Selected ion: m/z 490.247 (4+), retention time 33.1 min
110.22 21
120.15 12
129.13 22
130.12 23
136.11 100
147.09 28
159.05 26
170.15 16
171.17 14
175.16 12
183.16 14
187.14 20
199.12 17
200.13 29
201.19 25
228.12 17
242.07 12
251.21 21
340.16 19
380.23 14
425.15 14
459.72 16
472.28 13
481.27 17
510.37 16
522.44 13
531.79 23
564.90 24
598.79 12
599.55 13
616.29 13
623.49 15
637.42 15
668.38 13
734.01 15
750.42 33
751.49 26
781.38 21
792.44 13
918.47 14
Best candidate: YSDHITIPIHIQDYDK (very strong, 99%)
Modified residues: none | Molecular formula: C89H132N22O28 | Calculated monoisotopic mass: 1956.9581 Da | Intensity explained: 44% | Neutral mass: 1956.959 Da | Residues whose order the peaks leave open: Y1-S2, H4-I5, T6-I7, P8-I9, Q12-D13, Y14-D15
What each peak is:
110.22 21 imm H
120.15 12 none
129.13 22 y1-H2O
130.12 23 y1-NH3
136.11 100 imm Y
147.09 28 y1
159.05 26 none
170.15 16 none
171.17 14 none
175.16 12 none
183.16 14 none
187.14 20 none
199.12 17 none
200.13 29 none
201.19 25 none
228.12 17 none
242.07 12 none
251.21 21 b2
340.16 19 none
380.23 14 none
425.15 14 y3
459.72 16 y7++
472.28 13 none
481.27 17 none
510.37 16 none
522.44 13 none
531.79 23 y13+++
564.90 24 y9++
598.79 12 none
599.55 13 none
616.29 13 b5
623.49 15 none
637.42 15 none
668.38 13 y5
734.01 15 none
750.42 33 none
751.49 26 none
781.38 21 y6
792.44 13 none
918.47 14 y7

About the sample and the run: This one is from Buchnera aphidicola str. APS (Acyrthosiphon pisum). Enzymatic digestion was performed using trypsin. Source instrument: Orbitrap Fusion. The fragment scans are low resolution (about ±0.5 m/z).